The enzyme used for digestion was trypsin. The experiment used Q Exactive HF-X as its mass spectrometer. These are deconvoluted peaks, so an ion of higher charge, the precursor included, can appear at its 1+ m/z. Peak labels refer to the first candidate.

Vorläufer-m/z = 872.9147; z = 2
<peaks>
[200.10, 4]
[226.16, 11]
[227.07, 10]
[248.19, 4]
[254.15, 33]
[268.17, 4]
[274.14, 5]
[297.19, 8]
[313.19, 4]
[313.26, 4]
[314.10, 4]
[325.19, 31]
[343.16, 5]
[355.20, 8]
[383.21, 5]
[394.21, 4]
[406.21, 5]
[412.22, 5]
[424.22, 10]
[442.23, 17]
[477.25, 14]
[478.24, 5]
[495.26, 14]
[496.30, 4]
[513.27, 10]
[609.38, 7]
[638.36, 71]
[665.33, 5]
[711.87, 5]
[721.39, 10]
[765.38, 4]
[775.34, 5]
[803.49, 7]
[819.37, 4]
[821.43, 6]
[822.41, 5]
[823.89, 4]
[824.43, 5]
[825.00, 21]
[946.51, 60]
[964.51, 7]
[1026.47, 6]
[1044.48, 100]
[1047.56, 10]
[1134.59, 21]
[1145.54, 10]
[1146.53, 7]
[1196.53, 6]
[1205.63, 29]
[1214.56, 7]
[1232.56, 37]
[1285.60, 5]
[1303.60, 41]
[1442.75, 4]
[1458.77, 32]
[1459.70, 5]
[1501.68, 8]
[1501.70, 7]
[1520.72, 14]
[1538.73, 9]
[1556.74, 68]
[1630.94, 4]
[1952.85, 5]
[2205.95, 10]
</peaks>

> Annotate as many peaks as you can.
268.17 y2, 355.20 y3, 638.36 y6, 819.37 y7, 1044.48 y9, 1145.54 y10, 1232.56 y11, 1459.70 y14, 1556.74 y15, 343.16 b4, 442.23 b5, 513.27 b6, 1303.60 b13, 721.39 y7-H3PO4, 946.51 y9-H3PO4, 1026.47 y9-H2O, 1047.56 y10-H3PO4, 1134.59 y11-H3PO4, 1214.56 y11-H2O, 1458.77 y15-H3PO4, 1538.73 y15-H2O, 424.22 b5-H2O, 495.26 b6-H2O, 1205.63 b13-H3PO4, 1285.60 b13-H2O, 254.15 int PGV, 274.14 int VSS, 325.19 int PGVA, 412.22 int PGVAS

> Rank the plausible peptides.
STPGVASTPQT(+79.97)PVSSSR(+6.02) (almost certain, 99%)

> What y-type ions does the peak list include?
y2, y3, y6, y7, y9, y10, y11, y14 and y15.